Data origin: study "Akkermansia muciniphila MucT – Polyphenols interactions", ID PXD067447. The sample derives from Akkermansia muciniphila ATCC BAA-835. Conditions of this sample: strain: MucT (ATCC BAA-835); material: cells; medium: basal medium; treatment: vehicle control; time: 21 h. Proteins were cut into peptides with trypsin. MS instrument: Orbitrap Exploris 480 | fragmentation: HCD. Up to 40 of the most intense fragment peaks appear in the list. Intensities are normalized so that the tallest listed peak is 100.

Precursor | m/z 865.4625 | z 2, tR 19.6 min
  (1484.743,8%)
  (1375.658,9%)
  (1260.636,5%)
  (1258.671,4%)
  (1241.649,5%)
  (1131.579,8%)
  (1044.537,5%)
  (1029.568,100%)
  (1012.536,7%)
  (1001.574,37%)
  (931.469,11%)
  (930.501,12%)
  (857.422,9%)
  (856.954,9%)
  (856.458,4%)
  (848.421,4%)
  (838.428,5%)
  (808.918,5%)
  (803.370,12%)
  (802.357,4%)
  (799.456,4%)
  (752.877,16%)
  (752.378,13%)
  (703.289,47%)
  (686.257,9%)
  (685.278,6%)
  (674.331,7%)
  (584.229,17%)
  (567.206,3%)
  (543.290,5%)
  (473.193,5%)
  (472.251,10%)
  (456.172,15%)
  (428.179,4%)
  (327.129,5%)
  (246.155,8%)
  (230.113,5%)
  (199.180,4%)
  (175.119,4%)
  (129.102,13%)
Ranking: {"LLKDESLKEMAPEAR": "99%"}
Mods: none
Formula: C74H128N20O25S
Calculated mass: 1728.9080 Da
Precursor mass error: +1.4 ppm
Matched intensity: 32%
Cleavages seen: 13 of 14
Protein: Tetratricopeptide TPR_2 repeat protein (Amuc_1240, B2URI0)
Position in protein: 251-265
Assignments: 752.877 y13 2+ iso1, 752.378 y13 2+, 803.370 y7, 931.469 y8, 472.251 y4, 1375.658 y12, 856.954 precursor-NH3 2+, 246.155 y2, 1131.579 y10, 674.331 y6, 1260.636 y11, 808.918 y14 2+, 543.290 y5, 1044.537 y9, 1241.649 b11-NH3, 1258.671 b11, 856.458 precursor-H2O 2+, 799.456 b7, 175.119 y1, 199.180 a2
Another precursor seems to contribute: QRTLSVSSAVPDNEQT, 2+, precursor 866.42. Ions: 703.289 y6, 802.357 y7, 930.501 b9, 1029.568 b10, 1484.743 b14